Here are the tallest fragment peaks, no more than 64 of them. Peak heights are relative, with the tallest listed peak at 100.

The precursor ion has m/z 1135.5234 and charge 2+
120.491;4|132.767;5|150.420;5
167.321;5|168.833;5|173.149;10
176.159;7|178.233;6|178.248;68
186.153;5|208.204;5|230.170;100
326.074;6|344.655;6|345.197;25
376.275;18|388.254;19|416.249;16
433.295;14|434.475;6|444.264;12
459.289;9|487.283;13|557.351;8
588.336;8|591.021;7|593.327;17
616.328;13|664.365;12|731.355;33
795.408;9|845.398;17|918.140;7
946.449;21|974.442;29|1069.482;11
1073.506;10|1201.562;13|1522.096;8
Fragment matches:
230.170 → whole tag
376.275 → y1+
388.254 → a1+
416.249 → b1+
433.295 → y2+
459.289 → a2+
487.283 → b2+
588.336 → a3+
593.327 → y3+
616.328 → b3+
664.365 → y4+
731.355 → b4+
795.408 → y5+
845.398 → b5+
946.449 → a6+
974.442 → b6+
1069.482 → y7+
1073.506 → b7+
1201.562 → b8+
First choice: [+229.1629]-WAEDNEVQNC[+57.0215]MAC[+57.0215]GK[+229.1629], probability 99%
Mods: a TMT 6/10/11-plex tag on the N-terminus, carbamidomethylation on C10, carbamidomethylation on C13 and a TMT 6/10/11-plex tag on K15
Precursor error: -0.4 ppm
Backbone bonds with an ion: 13 of 14
Organism: Homo sapiens
Precursor neutral mass: 2269.032 Da
Stretches of unproven order: N9-C10

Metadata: The sample is from Homo sapiens. Sample details: material: secretome (cell culture supernatant). The proteins were cleaved with trypsin. Instrument for these spectra: Q Exactive.